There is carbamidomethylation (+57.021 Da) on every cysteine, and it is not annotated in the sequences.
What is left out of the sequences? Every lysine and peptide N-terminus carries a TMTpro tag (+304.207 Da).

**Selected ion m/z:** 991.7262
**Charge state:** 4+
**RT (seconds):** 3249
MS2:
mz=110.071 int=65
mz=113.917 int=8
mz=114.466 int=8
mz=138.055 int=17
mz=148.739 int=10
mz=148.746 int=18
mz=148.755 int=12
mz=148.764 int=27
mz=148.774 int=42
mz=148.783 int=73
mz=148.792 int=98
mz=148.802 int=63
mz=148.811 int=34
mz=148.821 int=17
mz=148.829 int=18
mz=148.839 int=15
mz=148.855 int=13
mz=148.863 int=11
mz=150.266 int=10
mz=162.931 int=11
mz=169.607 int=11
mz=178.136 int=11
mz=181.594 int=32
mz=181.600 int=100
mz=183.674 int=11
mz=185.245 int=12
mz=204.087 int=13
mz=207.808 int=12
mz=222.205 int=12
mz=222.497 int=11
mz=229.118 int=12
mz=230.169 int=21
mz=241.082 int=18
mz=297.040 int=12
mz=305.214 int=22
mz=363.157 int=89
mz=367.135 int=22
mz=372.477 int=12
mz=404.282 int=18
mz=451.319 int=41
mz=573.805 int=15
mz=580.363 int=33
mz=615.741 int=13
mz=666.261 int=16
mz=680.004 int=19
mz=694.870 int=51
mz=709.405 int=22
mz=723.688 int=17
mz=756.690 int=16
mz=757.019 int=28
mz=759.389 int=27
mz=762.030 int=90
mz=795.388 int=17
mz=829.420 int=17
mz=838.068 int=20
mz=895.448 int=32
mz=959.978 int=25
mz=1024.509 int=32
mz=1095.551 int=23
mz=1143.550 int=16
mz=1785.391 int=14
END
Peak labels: y1 +K 451.319, y2 +E 580.363, y3 +E 709.405, y6 +GEE 1024.509, y7 +A 1095.551, b1 +V 404.282, b7 2+ 573.805, b9 2+ +LE 694.870, b10 2+ +E 759.389, b13 2+ +TGN 895.448, b16 3+ +QHN 723.688, b17 3+ +D 762.030, b19 3+ +VE 838.068, b12-H2O 2+ 829.420, HND internal 367.135, imm(H) 110.071, intact tag 305.214
Sequences that fit:
1. VAQREEELEETGNQHNDVEVEEAGEEEEK	90%
Mods: only the fixed ones | Molecular formula: C151[13C]14H261N41[15N]4O67 | Error: +0.2 ppm | Share of listed intensity explained: 34% | Bond coverage: 13 of 28 | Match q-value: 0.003 | From protein: Pinin (Pnn, O35691) | Residues: 311-339 | Precursor neutral mass: 3962.876 Da | Order not shown by the fragments: A2-E7, L8-E9, T11-N13, Q14-N16, V18-E19, V20-E22, G24-E26

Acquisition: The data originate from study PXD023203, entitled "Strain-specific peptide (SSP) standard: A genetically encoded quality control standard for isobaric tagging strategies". Material from Mus musculus was analysed. Recorded for this sample: material: liver; mixed channels: liver from 8 mouse strains (129S1/SvImJ, A/J, C57BL/6J, CAST/EiJ, NOD/ShiLtJ, NZO/HlLtJ, PWK/PhJ, WSB/EiJ). The peptides come from proteins digested with trypsin. MS/MS on Orbitrap Eclipse, fragmentation by HCD.